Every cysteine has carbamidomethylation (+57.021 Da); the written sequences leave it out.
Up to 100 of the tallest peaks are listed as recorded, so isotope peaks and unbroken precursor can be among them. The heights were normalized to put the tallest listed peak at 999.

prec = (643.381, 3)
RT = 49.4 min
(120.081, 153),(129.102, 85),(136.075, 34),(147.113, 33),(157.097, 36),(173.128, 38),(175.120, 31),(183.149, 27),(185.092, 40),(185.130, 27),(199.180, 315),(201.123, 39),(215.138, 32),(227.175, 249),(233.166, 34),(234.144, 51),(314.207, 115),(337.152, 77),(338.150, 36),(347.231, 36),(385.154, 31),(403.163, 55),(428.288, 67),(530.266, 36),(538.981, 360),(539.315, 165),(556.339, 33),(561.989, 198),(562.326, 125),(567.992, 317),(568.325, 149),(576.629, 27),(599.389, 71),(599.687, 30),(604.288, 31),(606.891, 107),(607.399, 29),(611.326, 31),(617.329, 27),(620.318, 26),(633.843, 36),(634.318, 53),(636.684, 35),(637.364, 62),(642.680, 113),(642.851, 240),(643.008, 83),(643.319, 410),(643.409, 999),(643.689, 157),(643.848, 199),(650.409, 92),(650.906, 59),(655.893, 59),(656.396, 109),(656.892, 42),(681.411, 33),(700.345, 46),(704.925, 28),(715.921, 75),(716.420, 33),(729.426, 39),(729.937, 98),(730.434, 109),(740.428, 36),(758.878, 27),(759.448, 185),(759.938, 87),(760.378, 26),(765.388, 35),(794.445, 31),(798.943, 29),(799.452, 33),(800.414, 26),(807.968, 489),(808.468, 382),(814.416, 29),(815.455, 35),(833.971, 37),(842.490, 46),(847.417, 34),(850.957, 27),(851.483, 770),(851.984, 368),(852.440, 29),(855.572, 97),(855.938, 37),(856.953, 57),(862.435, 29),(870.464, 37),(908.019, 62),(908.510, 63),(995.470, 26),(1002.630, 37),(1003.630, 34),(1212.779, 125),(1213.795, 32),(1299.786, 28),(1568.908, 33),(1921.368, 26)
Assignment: LLSPSMSPIFPAKVIISK (prob. 99%)
Elemental formula: C91H154N20O23S
Calculated monoisotopic mass: 1927.1216 Da
Stretches of unproven order: P8-I9, P11-I15
Peak labels:
147.113 → y1
234.144 → y2
347.231 → y3
855.572 → y8
428.288 → y8²⁺
1002.630 → y9
1212.779 → y11
606.891 → y11²⁺
1299.786 → y12
650.409 → y12²⁺
715.921 → y13²⁺
759.448 → y14²⁺
807.968 → y15²⁺
538.981 → y15³⁺
851.483 → y16²⁺
567.992 → y16³⁺
908.019 → y17²⁺
227.175 → b2
314.207 → b3
129.102 → y1-H2O
799.452 → y15-NH3²⁺
842.490 → y16-H2O²⁺
611.326 → b6-H2O
199.180 → a2
157.097 → internal-SP-CO
173.128 → internal-LS-CO
185.092 → internal-SP
201.123 → internal-LS
403.163 → internal-SPSM
120.081 → immonium F
539.315 → y15³⁺ isotope
568.325 → y16³⁺ isotope
650.906 → y12²⁺ isotope
716.420 → y13²⁺ isotope
808.468 → y15²⁺ isotope
851.984 → y16²⁺ isotope
1003.630 → y9 isotope

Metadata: Recorded for this sample: run type: standard. Fragmentation technique: HCD. The sample consists of synthetic peptides.